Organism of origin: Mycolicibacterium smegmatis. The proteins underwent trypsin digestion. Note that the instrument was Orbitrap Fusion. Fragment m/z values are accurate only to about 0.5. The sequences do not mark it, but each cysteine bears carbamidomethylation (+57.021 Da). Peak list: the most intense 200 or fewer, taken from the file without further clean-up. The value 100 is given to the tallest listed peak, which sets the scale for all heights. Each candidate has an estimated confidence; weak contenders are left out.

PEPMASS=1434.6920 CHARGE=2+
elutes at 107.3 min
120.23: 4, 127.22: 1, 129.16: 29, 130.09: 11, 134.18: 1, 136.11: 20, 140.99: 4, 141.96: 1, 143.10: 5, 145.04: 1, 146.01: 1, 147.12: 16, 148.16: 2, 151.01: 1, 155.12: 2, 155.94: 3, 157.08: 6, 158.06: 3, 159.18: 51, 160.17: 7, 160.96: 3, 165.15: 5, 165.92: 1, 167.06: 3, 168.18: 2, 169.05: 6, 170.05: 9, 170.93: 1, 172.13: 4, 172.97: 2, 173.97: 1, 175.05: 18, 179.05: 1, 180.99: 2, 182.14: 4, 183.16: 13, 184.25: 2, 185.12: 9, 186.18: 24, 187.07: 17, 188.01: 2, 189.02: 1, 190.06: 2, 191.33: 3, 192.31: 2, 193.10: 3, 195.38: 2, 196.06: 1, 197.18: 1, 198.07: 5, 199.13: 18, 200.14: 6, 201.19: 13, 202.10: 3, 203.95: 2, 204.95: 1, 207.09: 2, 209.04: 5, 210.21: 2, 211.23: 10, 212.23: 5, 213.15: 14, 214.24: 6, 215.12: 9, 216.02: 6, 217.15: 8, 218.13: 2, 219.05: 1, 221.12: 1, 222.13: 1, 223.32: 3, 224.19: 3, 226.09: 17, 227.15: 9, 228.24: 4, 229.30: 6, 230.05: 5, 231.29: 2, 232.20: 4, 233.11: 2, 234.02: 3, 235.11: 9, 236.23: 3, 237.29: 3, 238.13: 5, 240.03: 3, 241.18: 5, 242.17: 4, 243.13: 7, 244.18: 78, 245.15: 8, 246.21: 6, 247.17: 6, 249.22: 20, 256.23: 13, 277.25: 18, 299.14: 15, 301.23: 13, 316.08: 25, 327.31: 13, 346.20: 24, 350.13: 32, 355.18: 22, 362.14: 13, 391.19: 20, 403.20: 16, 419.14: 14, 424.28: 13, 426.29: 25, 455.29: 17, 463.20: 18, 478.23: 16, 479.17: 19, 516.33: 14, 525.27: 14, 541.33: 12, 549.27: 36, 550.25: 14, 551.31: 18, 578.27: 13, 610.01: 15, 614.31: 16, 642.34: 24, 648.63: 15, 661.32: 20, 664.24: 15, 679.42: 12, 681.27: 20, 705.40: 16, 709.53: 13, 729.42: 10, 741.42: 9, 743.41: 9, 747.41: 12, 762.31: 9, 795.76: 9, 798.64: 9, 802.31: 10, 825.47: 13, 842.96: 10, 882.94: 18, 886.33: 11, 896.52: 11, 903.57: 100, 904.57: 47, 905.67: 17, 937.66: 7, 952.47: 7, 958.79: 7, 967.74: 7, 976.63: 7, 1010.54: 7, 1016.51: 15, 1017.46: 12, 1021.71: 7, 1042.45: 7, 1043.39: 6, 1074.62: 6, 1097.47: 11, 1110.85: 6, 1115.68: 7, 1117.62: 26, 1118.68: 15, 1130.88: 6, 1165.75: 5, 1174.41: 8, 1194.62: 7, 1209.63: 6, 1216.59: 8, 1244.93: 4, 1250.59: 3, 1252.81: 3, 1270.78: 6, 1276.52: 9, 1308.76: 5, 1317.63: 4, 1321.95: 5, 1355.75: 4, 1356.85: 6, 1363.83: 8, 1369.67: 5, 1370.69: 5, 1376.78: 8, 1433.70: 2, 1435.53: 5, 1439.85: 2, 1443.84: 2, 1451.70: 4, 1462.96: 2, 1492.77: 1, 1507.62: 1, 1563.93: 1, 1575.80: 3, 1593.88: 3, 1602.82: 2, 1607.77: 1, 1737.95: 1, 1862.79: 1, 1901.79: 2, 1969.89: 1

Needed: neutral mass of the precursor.
2867.369 Da. Working: subtract the proton mass 1.00728 from the m/z, then multiply by 2.

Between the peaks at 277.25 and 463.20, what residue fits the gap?
Gap of 185.95 observed, consistent with residue mass 186.08 for tryptophan (W).

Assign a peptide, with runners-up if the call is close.
LYWESYDTFAGGDFVTLPTGVASFPK 0.99

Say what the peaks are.
147.12 → y1
244.18 → y2
391.19 → y3
478.23 → y4
549.27 → y5
705.40 → y7
903.57 → y9
1016.51 → y10
1117.62 → y11
1216.59 → y12
1363.83 → y13
277.25 → b2
463.20 → b3
679.42 → b5
1276.52 → b10
129.16 → y1-18
226.09 → y2-18
1575.80 → y16-17
661.32 → b5-18
249.22 → a2
136.11 → imm Y
159.18 → imm W
550.25 → y5 13C
904.57 → y9 13C
1017.46 → y10 13C
1118.68 → y11 13C

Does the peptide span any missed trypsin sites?
None were missed.

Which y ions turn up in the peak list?
y1, y2, y3, y4, y5, y7, y9, y10, y11, y12 and y13.

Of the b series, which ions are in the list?
b2, b3, b5 and b10.